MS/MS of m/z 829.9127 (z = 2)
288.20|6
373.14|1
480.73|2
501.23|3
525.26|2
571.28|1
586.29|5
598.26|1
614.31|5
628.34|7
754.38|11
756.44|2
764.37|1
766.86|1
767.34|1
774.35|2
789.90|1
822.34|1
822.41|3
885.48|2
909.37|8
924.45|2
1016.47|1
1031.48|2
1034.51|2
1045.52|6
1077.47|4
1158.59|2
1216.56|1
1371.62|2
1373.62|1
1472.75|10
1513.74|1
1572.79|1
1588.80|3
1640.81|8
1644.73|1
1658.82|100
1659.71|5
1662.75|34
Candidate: AN[Deamidated]GEKIC[Carbamidomethyl]EKPQDIR
Estimated probability: 0.95
Not ruled out: none close
Modified residues: deamidation on N2 and carbamidomethylation on C7 | Molecular formula: C68H115N21O25S | Precursor error: +0.9 ppm | Bond coverage: 8 of 13 | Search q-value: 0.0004 | Protein match: Mucin-2 (Muc5b, E9Q5I3) | Stretches of unproven order: A1-N2, G3-E4, P10-D12, I13-R14
Peak annotations:
- prec, 1658.82
- y12, 1472.75
- y5, 628.34
- y2, 288.20
- y8, 1045.52
- b6, 614.31
- b5, 501.23
- b7, 774.35
- b12, 1371.62
- b9, 1031.48
- y9, 1158.59
- y6, 756.44
- y7, 885.48
- b4, 373.14
- y9-NH3 2+, 571.28

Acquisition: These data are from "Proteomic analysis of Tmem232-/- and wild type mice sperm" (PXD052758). Sample source (organism): Mus musculus. Sperm lysed in 8 M urea with protease inhibitors, sonicated, BCA-quantified, trypsin-digested, TMT-labelled; UPLC coupled to timsTOF Pro; MaxQuant search against UniProt mouse. Sample details: material: sperm from caudal epididymis; time: 8 weeks old; multiplexed genotypes: Tmem232 knockout and wild type. Enzyme used for proteolysis: trypsin. Source instrument: timsTOF Pro. Fragment peaks have been charge-reduced to 1+ wherever their charge could be determined.